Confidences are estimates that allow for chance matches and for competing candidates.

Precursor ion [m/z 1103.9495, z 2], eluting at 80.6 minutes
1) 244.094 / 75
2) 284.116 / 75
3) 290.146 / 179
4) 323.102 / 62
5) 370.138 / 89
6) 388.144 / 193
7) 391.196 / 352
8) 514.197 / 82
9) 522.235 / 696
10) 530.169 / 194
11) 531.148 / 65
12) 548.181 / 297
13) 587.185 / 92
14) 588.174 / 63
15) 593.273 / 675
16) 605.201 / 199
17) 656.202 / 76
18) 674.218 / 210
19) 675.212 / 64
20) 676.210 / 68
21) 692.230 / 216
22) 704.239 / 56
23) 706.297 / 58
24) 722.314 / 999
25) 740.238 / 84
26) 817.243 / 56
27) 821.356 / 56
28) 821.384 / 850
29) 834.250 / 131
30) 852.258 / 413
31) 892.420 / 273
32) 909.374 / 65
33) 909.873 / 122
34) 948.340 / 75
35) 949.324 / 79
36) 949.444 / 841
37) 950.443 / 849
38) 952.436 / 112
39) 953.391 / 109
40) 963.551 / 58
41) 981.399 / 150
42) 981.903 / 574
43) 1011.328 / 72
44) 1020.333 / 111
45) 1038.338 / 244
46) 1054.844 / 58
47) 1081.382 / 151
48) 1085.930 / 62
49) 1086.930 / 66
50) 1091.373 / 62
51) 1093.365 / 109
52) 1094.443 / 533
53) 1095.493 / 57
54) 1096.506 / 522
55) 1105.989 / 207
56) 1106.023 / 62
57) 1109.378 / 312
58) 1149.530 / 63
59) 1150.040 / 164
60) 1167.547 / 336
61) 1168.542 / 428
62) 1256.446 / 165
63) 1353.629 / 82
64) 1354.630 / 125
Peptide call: DQGSC(+57.02)GSC(+57.02)WAFGAVEAM(+15.99)SDR
Probability: 0.90
PTMs: carbamidomethylation on C5, carbamidomethylation on C8 and oxidation on M17 | Cleavages seen: 10 of 19 | Precursor neutral mass: 2205.884 Da | Order not shown by the fragments: D1-Q2, G3-S4, G12-S18, D19-R20
Labelled peaks:
- b2, 244.09
- y2, 290.15
- b4-H2O, 370.14
- b4, 388.14
- b5-H2O, 530.17
- b5-NH3, 531.15
- b5, 548.18
- b6-H2O, 587.19
- b6-NH3, 588.17
- b6, 605.20
- b7-H2O, 674.22
- b7-NH3, 675.21
- b7, 692.23
- y15-H2O++, 821.36
- b8-H2O, 834.25
- b8, 852.26
- b9-H2O, 1020.33
- b9, 1038.34
- a10, 1081.38
- b10-H2O, 1091.37
- b10, 1109.38
- b11, 1256.45

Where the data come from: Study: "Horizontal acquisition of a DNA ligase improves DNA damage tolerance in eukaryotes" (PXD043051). Origin (species): Adineta vaga. Sample conditions: material: whole animal soluble protein extract. The sample was digested using trypsin. Analysis was carried out on timsTOF Pro.